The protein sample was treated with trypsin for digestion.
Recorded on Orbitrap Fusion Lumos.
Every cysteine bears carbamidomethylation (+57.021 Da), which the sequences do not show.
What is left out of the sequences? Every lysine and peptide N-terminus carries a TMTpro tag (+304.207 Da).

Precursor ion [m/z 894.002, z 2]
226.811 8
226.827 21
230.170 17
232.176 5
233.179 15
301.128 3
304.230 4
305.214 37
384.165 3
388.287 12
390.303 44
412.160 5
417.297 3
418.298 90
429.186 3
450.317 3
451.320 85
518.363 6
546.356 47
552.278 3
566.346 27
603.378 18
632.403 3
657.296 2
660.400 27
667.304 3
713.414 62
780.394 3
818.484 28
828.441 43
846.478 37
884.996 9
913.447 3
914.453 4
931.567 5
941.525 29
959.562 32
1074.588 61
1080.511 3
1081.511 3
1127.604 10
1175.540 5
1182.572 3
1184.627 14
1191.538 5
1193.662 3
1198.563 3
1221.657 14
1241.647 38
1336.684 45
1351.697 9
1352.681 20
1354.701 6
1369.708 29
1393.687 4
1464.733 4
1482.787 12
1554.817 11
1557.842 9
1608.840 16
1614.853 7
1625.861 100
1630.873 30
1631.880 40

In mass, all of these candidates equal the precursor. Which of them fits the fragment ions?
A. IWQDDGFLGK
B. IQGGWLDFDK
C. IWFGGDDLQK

B

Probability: 0.99
Labelled peaks: 301.13 = internal GGW | 305.21 = whole tag | 390.30 = a1 | 418.30 = b1 | 429.19 = internal QGGW | 451.32 = y1 | 518.36 = a2 | 546.36 = b2 | 566.35 = y2 | 603.38 = b3 | 632.40 = a4 | 660.40 = b4 | 713.41 = y3 | 818.48 = a5 | 828.44 = y4 | 846.48 = b5 | 885.00 = parent-H2O^2 | 931.57 = a6 | 941.53 = y5 | 959.56 = b6 | 1074.59 = b7 | 1127.60 = y6 | 1184.63 = y7 | 1193.66 = a8 | 1221.66 = b8 | 1241.65 = y8 | 1336.68 = b9 | 1351.70 = y9-H2O | 1352.68 = y9-NH3 | 1369.71 = y9